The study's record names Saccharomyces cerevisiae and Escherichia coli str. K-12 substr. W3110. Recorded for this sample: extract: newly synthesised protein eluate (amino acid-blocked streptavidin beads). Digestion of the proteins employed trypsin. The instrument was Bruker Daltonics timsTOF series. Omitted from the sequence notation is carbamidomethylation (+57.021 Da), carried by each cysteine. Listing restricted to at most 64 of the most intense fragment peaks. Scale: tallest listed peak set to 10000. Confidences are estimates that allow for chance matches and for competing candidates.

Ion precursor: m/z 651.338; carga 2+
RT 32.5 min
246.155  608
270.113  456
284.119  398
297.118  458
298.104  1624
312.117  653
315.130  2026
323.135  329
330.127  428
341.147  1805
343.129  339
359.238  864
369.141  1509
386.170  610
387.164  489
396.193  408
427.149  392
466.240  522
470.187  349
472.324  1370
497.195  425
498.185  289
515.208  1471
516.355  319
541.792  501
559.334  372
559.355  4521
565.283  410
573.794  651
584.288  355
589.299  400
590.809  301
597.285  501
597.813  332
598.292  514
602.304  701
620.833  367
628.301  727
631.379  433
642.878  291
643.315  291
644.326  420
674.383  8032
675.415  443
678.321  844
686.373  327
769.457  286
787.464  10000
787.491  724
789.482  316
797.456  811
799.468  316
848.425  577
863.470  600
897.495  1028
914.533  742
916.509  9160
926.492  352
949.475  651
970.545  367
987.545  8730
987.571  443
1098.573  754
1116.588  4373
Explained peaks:
| m/z | ion |
|---|---|
| 246.155 | y2 +AR |
| 359.238 | y3 +L |
| 472.324 | y4 +I |
| 559.355 | y5 +S |
| 674.383 | y6 +D |
| 787.464 | y7 +L |
| 916.509 | y8 +E |
| 987.545 | y9 +A |
| 1116.588 | y10 +E |
| 315.130 | b3 +ANE |
| 386.170 | b4 +A |
| 515.208 | b5 +E |
| 769.457 | y7-H2O |
| 1098.573 | y10-H2O |
| 297.118 | b3-H2O |
| 298.104 | b3-NH3 |
| 369.141 | b4-NH3 |
| 497.195 | b5-H2O |
| 498.185 | b5-NH3 |
| 312.117 | int(EAE-H2O) |
| 330.127 | int(EAE) |
ID: ANEAELDSILAR, 99%
Calculated monoisotopic mass: 1300.6623 Da | Intensity explained: 73% | Bonds covered: 9 of 11 | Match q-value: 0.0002 | Species: Escherichia coli | Neutral mass: 1300.661 Da | Cleavage: one end was not made by the enzyme